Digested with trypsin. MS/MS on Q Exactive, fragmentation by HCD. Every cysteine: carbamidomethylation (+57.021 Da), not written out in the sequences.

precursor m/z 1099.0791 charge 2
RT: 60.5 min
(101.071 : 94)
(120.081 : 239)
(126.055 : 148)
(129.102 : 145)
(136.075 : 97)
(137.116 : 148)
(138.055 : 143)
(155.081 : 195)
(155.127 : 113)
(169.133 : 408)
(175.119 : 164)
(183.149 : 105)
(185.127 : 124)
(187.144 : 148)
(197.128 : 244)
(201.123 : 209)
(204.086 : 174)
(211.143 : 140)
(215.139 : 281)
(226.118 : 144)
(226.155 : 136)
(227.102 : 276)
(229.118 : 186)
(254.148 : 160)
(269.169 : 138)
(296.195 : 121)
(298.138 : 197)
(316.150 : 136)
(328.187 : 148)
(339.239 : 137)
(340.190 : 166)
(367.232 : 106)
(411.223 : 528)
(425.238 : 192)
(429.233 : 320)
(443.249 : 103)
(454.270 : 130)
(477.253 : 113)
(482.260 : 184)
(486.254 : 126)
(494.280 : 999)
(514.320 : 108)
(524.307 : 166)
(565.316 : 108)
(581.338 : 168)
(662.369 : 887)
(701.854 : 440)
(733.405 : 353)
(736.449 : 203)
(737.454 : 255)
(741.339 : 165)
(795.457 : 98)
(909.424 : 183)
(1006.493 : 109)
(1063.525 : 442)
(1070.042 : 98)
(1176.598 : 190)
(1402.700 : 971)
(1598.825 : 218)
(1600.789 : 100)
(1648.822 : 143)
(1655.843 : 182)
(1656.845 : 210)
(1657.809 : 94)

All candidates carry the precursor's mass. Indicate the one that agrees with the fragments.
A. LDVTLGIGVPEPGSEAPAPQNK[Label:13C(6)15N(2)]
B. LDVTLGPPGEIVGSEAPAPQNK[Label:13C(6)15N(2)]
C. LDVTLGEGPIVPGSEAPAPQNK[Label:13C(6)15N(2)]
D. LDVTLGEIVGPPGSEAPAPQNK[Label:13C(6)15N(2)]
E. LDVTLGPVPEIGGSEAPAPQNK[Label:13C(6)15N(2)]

Best fit: E
Matched b and y ions: 12 for A, 12 for B, 12 for C, 12 for D and 17 for E.

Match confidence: 0.99
Marked peaks:
155.127  y1
269.169  y2
494.280  y4
565.316  y5
662.369  y6
733.405  y7
1006.493  y10
1063.525  y11
1176.598  y12
1402.700  y14
701.854  y14++
1598.825  y16
1655.843  y17
229.118  b2
328.187  b3
429.233  b4
795.457  b8
137.116  y1-H2O
477.253  y4-NH3
411.223  b4-H2O
524.307  b5-H2O
201.123  a2
155.081  int GP
169.133  int PV-CO
187.144  int TL-CO
197.128  int PV
215.139  int TL
226.118  int PQ
227.102  int PE
254.148  int GPV
298.138  int EAP
316.150  int DVT
367.232  int LGPV
101.071  imm Q
1656.845  y17 M+1